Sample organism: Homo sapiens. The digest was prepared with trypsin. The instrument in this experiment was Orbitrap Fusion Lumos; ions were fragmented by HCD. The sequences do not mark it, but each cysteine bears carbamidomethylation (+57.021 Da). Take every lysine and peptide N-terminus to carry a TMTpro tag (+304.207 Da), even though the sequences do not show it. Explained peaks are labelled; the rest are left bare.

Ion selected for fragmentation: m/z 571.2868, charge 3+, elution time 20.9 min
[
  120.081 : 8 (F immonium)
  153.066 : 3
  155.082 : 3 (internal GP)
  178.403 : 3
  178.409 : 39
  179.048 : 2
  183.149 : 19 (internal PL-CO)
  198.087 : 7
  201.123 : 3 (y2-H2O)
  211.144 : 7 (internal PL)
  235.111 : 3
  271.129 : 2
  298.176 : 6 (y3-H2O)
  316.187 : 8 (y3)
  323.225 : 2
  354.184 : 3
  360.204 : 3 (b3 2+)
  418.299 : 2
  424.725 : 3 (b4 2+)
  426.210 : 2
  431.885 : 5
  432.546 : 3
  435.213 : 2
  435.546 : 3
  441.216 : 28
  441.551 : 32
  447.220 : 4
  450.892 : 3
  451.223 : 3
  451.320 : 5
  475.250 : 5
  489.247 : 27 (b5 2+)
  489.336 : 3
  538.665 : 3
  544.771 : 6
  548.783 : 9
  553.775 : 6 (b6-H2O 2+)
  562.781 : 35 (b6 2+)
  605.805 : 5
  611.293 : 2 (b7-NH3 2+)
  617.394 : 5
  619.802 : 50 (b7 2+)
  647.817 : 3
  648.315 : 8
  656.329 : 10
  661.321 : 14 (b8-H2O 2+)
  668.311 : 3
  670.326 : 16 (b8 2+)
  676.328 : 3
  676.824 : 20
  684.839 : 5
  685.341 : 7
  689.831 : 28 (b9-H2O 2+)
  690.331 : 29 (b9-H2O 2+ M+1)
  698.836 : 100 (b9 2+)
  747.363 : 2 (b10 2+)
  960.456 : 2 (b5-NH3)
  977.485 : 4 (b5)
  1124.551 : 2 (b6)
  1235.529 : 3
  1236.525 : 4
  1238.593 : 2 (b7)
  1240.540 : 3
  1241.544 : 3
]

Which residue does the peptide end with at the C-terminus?
Serine, symbol S.

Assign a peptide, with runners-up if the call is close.
REEEEFNTGPLS, 99%